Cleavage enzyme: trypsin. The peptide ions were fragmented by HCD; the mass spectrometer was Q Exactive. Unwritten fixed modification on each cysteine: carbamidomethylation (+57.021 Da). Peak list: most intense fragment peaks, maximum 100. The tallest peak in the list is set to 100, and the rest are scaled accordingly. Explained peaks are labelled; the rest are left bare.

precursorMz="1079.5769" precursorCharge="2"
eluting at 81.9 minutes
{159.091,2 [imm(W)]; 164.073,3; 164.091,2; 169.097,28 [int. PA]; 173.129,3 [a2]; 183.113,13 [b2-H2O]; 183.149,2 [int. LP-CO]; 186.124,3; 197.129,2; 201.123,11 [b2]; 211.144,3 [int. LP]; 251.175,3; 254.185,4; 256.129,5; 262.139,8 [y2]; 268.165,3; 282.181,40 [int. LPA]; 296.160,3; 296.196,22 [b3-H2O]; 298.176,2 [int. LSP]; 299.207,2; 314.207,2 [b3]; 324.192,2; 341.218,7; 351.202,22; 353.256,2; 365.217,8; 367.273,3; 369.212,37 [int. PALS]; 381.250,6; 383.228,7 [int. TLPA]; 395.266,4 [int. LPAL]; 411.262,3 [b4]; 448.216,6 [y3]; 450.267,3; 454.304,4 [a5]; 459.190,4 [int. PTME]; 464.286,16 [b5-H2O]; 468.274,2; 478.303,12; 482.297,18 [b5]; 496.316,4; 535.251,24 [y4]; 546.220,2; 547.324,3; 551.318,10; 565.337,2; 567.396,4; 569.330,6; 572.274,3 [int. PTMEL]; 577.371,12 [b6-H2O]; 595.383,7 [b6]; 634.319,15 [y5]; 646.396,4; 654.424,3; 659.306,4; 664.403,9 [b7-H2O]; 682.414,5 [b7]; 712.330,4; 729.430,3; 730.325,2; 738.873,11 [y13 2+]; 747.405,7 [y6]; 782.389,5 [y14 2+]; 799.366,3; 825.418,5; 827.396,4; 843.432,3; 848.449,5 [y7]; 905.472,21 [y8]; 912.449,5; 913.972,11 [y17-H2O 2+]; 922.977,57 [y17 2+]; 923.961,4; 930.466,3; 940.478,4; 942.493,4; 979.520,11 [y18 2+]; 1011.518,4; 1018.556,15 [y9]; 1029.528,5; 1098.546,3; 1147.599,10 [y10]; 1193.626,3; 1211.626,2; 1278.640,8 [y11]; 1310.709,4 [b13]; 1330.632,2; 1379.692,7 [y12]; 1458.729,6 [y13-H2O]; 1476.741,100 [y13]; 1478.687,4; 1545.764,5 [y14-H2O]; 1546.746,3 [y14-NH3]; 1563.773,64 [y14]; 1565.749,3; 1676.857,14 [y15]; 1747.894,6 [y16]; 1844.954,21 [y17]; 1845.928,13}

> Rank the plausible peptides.
VTLPALSPTMELGTIVSWDK
Confidence in the match: high, 99%